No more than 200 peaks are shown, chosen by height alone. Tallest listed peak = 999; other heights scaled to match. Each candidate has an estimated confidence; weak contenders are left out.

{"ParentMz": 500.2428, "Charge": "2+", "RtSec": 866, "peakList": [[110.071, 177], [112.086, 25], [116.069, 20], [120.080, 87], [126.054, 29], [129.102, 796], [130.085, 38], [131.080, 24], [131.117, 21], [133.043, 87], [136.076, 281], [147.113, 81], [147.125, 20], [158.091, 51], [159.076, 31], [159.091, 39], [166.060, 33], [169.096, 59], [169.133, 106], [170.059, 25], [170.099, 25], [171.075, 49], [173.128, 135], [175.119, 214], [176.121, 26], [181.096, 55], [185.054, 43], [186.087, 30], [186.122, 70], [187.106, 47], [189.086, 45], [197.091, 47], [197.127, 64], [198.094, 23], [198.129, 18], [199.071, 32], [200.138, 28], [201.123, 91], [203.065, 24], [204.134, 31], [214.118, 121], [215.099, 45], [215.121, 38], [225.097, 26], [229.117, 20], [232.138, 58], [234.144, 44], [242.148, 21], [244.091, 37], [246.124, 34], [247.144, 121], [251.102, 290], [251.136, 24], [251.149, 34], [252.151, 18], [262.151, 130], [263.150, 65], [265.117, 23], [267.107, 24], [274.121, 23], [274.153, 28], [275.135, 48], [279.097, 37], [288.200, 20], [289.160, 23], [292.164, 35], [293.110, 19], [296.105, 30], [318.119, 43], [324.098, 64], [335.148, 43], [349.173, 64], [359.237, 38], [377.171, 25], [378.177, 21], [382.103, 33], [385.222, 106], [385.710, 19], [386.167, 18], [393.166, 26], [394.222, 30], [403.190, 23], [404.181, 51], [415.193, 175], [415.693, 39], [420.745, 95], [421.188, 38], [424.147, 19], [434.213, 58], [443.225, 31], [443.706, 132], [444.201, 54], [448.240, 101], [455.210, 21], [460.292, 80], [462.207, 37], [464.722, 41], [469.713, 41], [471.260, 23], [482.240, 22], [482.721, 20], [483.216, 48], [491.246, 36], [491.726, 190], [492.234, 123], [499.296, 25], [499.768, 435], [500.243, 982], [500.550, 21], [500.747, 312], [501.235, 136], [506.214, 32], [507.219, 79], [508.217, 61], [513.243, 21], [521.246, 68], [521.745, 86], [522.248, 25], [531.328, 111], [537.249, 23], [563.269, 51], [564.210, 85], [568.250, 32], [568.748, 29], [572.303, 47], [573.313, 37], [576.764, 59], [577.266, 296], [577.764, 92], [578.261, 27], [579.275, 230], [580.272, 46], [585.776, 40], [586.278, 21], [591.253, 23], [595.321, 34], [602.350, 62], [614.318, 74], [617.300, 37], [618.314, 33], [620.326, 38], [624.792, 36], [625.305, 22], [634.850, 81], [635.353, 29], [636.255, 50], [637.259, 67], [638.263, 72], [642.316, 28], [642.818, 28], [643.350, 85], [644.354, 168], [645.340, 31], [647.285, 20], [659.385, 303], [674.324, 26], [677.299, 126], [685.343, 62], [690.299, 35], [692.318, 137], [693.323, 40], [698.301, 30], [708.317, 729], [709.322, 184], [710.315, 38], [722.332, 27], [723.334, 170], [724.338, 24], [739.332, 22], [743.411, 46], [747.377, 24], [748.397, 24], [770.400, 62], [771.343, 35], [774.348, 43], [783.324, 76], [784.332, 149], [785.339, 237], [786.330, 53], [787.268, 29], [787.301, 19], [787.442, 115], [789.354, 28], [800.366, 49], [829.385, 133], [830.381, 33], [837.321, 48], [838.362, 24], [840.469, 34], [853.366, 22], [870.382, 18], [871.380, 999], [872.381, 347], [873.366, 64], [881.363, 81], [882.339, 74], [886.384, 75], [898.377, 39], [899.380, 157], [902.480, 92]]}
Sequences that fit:
#1 KYEMLC[Carbamidomethyl]R (near certain)
Modified residues: carbamidomethylation on C6
Formula: C42H70N12O12S2
Calculated mass: 998.4678 Da
Precursor mass error: +3.3 ppm
Bond coverage: 5 of 6
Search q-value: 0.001
Source protein: Prolyl 4-hydroxylase subunit alpha-1 (P4ha1, Q60715)
Residues: 288-294
Protein's organism: Mus musculus
Peptide ends: one end was not made by the enzyme
Order not fixed by the main ion series: M4-L5
Peak identities: 175.12 (y1) | 335.15 (y2) | 579.28 (y4) | 708.32 (y5) | 871.38 (y6) | 292.16 (b2) | 158.09 (y1-NH3) | 318.12 (y2-NH3) | 853.37 (y6-H2O) | 274.15 (b2-H2O) | 404.18 (b3-NH3) | 491.73 (precursor-NH3 2+) | 500.24 (precursor 2+) | 112.09 (R-NH3 immonium) | 133.04 (C(cam) immonium) | 136.08 (Y immonium) | 176.12 (y1 iso1) | 500.75 (precursor 2+ iso1) | 709.32 (y5 iso1) | 872.38 (y6 iso1)

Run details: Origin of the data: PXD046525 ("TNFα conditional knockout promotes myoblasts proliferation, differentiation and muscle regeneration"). This sample is of Mus musculus origin. Experimental condition: material: primary myoblasts; genotype: floxed control (Tnf flox); time: 2 days differentiation; extract: cytoplasmic protein fraction. The proteins had been digested by trypsin. Recorded with HCD fragmentation (instrument: Orbitrap Exploris 480).